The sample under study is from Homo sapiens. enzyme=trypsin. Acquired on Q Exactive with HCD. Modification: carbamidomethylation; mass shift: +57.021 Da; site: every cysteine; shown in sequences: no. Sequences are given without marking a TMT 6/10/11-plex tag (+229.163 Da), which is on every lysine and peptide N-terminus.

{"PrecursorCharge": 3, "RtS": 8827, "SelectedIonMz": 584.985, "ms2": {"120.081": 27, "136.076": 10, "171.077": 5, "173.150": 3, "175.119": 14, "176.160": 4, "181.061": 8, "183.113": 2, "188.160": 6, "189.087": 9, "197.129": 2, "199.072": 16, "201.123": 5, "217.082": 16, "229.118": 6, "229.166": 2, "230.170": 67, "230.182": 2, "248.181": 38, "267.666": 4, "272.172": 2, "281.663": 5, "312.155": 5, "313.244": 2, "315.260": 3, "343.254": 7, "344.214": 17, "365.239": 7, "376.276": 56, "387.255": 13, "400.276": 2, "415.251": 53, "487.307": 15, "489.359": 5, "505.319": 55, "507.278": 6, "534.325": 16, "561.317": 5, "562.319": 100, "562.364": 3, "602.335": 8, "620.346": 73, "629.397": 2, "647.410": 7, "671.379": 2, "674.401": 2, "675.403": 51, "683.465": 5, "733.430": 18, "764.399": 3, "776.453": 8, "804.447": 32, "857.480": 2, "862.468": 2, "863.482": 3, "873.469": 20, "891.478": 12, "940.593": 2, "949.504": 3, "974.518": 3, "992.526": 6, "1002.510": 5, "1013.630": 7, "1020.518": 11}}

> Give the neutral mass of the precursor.
1751.933 Da, calculated as (m/z − 1.00728) × 3.

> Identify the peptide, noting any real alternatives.
NAFLESELDEK
Certainty: 99%
Other candidates: -

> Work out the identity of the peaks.
376.276 = y1+; 505.319 = y2+; 620.346 = y3+; 733.430 = y4+; 862.468 = y5+; 949.504 = y6+; 344.214 = b1+; 415.251 = b2+; 562.319 = b3+; 675.403 = b4+; 804.447 = b5+; 891.478 = b6+; 1020.518 = b7+; 487.307 = y2-H2O+; 602.335 = y3-H2O+; 873.469 = b6-H2O+; 1002.510 = b7-H2O+; 387.255 = a2+; 534.325 = a3+; 647.410 = a4+; 776.453 = a5+; 863.482 = a6+; 992.526 = a7+; 189.087 = int(ES-CO); 199.072 = int(ES-H2O); 201.123 = int(LD-CO); 217.082 = int(ES); 229.118 = int(LD); 120.081 = immonium F; 230.170 = intact tag

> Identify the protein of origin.
Nuclear distribution protein nudE homolog 1 (NDE1, Q9NXR1), residues 149 to 159; the same sequence is also encoded elsewhere (other genes: 1).

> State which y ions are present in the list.
y1, y2, y3, y4, y5 and y6.